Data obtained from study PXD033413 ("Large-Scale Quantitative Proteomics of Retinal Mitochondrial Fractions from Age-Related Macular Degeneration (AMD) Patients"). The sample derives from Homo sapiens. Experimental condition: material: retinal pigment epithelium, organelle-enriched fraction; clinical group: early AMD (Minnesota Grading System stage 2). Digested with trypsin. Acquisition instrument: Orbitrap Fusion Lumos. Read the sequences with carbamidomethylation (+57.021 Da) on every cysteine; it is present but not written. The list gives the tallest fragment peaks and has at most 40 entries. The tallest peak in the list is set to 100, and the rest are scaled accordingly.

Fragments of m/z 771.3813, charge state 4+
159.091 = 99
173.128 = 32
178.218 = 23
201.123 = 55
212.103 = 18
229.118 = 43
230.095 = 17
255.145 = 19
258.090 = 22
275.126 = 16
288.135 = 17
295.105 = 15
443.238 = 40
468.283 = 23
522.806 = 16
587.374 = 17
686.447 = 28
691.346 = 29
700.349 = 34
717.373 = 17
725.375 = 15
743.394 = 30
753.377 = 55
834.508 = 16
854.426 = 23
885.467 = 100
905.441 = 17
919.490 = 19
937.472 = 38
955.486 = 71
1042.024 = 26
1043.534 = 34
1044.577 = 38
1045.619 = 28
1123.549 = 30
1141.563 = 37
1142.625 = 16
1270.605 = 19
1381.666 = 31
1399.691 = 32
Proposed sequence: SLGPLGGGSQTWEGSGVLPCVGTPAEQALEK
How sure: good
Other contenders: none found
Theoretical neutral mass: 3081.5077 Da; Precursor mass error: -3.8 ppm; Intensity explained: 64%; Bonds covered: 10 of 30; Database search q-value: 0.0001; Neutral mass: 3081.496 Da
Ion assignments: 159.091 is imm(W), 173.128 is a2, 201.123 is b2, 230.095 is int PC-CO, 258.090 is int PC, 288.135 is int TW, 443.238 is y8^2+, 468.283 is b5, 691.346 is y13-H2O^2+, 700.349 is y13^2+, 717.373 is y6, 854.426 is b10, 885.467 is y8, 937.472 is b11-H2O, 955.486 is b11, 1043.534 is y10, 1123.549 is b12-H2O, 1141.563 is b12, 1270.605 is b13, 1381.666 is y13-H2O, 1399.691 is y13